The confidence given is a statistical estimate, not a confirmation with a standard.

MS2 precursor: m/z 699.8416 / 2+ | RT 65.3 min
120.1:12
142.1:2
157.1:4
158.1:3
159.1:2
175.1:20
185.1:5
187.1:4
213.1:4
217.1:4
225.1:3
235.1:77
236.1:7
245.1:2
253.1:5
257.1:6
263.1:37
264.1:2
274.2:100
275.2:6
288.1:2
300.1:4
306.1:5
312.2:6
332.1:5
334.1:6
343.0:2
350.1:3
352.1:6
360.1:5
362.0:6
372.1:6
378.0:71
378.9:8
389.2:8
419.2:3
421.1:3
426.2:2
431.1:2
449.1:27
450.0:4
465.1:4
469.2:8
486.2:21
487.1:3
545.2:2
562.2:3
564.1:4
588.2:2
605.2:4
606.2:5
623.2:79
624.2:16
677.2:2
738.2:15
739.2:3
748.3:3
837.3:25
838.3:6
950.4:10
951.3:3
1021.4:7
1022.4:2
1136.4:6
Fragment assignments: 175.1 (y1), 274.2 (y2), 389.2 (y3), 486.2 (y4), 623.2 (y5), 738.2 (y6), 837.3 (y7), 950.4 (y8), 1021.4 (y9), 1136.4 (y10), 263.1 (b2), 378.0 (b3), 449.1 (b4), 562.2 (b5), 257.1 (y2-17), 372.1 (y3-17), 469.2 (y4-17), 605.2 (y5-18), 606.2 (y5-17), 245.1 (b2-18), 360.1 (b3-18), 431.1 (b4-18), 545.2 (b5-17), 235.1 (a2), 350.1 (a3), 421.1 (a4), 748.3 (a7), 120.1 (imm(F)), 378.9 (b3 M+1), 450.0 (b4 M+1), 487.1 (y4 M+1), 624.2 (y5 M+1), 739.2 (y6 M+1), 838.3 (y7 M+1), 951.3 (y8 M+1), 1022.4 (y9 M+1)
Likeliest peptide: DFN[Deamidated]AIVDHPDVR (confidence 0.99)
Modified residues: deamidation on N3; Elemental formula: C61H91N17O21; Share of listed intensity explained: 85%; Bond coverage: 10 of 11; Residues whose order the peaks leave open: D1-F2

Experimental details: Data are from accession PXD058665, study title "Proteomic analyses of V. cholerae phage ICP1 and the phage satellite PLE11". Organisms in this study: Vibrio cholerae O1 biovar El Tor str. N16961 and Vibrio phage ICP1_2006_E. Conditions of this sample: strain: ICP1_2006_Dha_E deltaCRISPR deltacas2-3; material: purified ICP1 virions; genotype: PLE-negative host; treatment: infection with ICP1_2006_Dha_E deltaCRISPR deltacas2-3 at MOI 2.5. Enzymatic digestion was performed using trypsin. Note that the data were acquired on Orbitrap Fusion Lumos with HCD fragmentation. Fragment tolerance: 0.5 m/z.